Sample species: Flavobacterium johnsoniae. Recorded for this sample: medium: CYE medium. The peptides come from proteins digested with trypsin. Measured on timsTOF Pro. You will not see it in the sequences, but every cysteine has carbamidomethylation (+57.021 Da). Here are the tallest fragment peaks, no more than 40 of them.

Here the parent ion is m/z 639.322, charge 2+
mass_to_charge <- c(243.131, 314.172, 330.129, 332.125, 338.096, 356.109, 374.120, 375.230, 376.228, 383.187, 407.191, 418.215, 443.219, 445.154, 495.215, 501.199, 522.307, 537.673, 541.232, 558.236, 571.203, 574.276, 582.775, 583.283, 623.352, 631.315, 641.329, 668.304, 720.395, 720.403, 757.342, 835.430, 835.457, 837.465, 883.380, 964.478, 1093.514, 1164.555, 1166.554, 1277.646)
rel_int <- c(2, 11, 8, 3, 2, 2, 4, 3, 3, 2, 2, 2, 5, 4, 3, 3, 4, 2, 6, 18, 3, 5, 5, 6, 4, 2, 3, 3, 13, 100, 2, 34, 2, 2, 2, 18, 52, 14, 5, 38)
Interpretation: LAEEDPTFTVR
Confidence: 0.99
Modifications: none; Monoisotopic mass: 1276.6299 Da; Backbone bonds with an ion: 8 of 10; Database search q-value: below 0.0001; Taxon: Flavobacterium johnsoniae
Annotation: 375.230 [y3] | 522.307 [y4] | 623.352 [y5] | 720.403 [y6] | 835.430 [y7] | 418.215 [y7²⁺] | 964.478 [y8] | 1093.514 [y9] | 1164.555 [y10] | 582.775 [y10²⁺] | 314.172 [b3] | 443.219 [b4] | 558.236 [b5] | 574.276 [y10-NH3²⁺] | 330.129 [int AEE] | 356.109 [int EED-H2O] | 374.120 [int EED] | 445.154 [int AEED]